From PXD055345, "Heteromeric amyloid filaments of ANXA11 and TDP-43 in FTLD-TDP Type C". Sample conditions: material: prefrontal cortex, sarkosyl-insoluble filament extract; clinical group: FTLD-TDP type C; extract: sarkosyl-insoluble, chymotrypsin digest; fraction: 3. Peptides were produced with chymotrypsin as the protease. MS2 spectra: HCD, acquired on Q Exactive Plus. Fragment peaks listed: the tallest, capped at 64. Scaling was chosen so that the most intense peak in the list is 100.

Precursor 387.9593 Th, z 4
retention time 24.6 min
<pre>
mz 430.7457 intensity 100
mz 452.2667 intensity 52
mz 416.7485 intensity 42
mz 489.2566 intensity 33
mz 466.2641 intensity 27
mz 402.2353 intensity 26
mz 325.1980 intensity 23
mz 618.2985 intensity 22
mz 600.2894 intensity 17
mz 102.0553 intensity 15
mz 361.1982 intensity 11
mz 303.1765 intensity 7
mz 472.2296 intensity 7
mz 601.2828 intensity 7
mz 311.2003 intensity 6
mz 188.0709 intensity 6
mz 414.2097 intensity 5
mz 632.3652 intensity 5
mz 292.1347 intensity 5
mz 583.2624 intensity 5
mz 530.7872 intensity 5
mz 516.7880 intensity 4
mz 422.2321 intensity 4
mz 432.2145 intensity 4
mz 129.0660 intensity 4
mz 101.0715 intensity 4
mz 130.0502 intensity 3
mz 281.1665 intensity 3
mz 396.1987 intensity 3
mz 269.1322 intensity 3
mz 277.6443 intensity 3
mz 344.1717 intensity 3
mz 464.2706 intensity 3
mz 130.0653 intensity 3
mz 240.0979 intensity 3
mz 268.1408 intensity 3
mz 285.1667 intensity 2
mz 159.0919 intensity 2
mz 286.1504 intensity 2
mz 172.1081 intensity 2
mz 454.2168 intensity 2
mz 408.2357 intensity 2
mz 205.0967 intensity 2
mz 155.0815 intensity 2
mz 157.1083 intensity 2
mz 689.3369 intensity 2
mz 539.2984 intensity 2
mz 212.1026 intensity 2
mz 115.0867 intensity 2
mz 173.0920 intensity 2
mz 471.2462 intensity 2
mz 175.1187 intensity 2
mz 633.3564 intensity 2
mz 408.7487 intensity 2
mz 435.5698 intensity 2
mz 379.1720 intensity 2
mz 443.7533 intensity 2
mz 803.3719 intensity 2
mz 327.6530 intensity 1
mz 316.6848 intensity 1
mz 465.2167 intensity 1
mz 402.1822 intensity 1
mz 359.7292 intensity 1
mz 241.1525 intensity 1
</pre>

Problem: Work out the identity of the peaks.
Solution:
  205.0967 y1 +W
  361.1982 y2 +R
  489.2566 y3 +Q
  618.2985 y4 +E
  689.3369 y5 +A
  803.3719 y7 +GG
  325.1980 b3 +RAP
  241.1525 b4^2+ +R
  402.2353 b8^2+
  430.7457 b9^2+ +G
  466.2641 b10^2+ +A
  530.7872 b11^2+ +E
  344.1717 y2-NH3
  471.2462 y3-H2O
  472.2296 y3-NH3
  600.2894 y4-H2O
  464.2706 b4-NH3
  281.1665 b5-NH3^2+
  632.3652 b6-NH3
  316.6848 b6-NH3^2+
  422.2321 b9-NH3^2+
  129.0660 internal GA
  155.0815 internal PG
  212.1026 internal PGG
  285.1667 internal QR
  396.1987 internal EQR-H2O
  414.2097 internal EQR
  101.0715 Imm-Q
  102.0553 Imm-E
  159.0919 Imm-W

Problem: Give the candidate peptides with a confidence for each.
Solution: RAPRPAPGGAEQRW (confident, 99%)